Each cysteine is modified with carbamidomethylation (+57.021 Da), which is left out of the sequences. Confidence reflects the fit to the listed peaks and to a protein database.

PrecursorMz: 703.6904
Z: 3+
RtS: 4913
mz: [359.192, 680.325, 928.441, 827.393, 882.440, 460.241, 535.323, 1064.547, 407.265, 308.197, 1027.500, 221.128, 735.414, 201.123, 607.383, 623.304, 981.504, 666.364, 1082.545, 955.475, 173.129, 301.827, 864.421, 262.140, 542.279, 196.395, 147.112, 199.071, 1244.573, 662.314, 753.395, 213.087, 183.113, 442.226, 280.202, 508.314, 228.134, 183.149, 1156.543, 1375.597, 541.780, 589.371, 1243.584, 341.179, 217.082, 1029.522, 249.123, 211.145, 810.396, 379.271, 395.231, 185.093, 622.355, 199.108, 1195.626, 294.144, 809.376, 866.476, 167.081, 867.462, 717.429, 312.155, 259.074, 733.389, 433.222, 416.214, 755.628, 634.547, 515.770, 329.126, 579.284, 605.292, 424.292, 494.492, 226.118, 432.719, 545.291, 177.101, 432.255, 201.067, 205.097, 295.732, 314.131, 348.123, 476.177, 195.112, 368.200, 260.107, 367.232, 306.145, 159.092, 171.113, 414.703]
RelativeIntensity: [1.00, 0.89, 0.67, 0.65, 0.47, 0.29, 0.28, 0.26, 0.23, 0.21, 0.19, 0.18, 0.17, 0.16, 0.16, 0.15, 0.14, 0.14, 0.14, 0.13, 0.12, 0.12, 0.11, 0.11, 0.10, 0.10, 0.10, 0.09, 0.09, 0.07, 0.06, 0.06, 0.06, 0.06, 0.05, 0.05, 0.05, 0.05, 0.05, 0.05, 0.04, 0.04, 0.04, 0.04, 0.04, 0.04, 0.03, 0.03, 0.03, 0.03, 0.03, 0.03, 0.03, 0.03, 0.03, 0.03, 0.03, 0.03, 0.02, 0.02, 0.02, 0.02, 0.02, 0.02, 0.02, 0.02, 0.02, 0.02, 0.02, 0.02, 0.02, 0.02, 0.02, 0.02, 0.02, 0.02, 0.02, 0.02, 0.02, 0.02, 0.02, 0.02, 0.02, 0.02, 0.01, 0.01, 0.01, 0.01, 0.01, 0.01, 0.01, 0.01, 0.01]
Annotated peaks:
m/z 147.112: y_1 +K
m/z 262.140: y_2 +D
m/z 359.192: y_3 +P
m/z 460.241: y_4 +T
m/z 623.304: y_5 +Y
m/z 312.155: y_5 2+
m/z 680.325: y_6 +G
m/z 827.393: y_7 +F
m/z 928.441: y_8 +T
m/z 1027.500: y_9 +V
m/z 1156.543: y_10 +E
m/z 1243.584: y_11 +S
m/z 201.123: b_2 +LS
m/z 395.231: b_4 +PP
m/z 508.314: b_5 +I
m/z 607.383: b_6 +V
m/z 866.476: b_8 +QM
m/z 1082.545: b_10 +SE
m/z 341.179: y_3-H2O
m/z 442.226: y_4-H2O
m/z 605.292: y_5-H2O
m/z 662.314: y_6-H2O
m/z 809.376: y_7-H2O
m/z 183.113: b_2-H2O
m/z 589.371: b_6-H2O
m/z 717.429: b_7-H2O
m/z 1064.547: b_10-H2O
m/z 173.129: a_2
m/z 367.232: a_4
m/z 167.081: int SP-H2O
m/z 171.113: int TP-CO
m/z 177.101: int FG-CO
m/z 183.149: int PI-CO
m/z 185.093: int SP
m/z 195.112: int PP
m/z 199.071: int SE-H2O
m/z 199.108: int TP
m/z 205.097: int FG
m/z 211.145: int PI
m/z 213.087: int PD
m/z 217.082: int SE
m/z 221.128: int TF-CO
m/z 228.134: int VQ
m/z 249.123: int TF
m/z 260.107: int QM
m/z 306.145: int TFG
m/z 308.197: int PPI
m/z 348.123: int MSE
m/z 407.265: int PPIV
m/z 535.323: int PPIVQ
m/z 666.364: int PPIVQM
Candidates, best first:
  LSPPIVQMSEVTFGYTPDK | 99%
Chemical formula: C96H149N21O30S | Calculated mass: 2108.0500 Da | Bond coverage: 15 of 18 | Protein's organism: Sordaria macrospora | Neutral mass: 2108.049 Da

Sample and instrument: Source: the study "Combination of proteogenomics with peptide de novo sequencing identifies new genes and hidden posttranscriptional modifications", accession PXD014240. Species of origin: Sordaria macrospora. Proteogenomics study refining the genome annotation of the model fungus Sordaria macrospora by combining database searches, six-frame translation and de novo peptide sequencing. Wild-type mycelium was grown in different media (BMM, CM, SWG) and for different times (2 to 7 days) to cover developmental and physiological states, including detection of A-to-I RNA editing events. Experimental condition: strain: R19027 (wild type); genotype: wild type; genome: PRJNA391581; material: mycelium; time: 7 days; medium: BMM liquid medium; method: trypsin digestion, pH 8. Digestion protease: trypsin.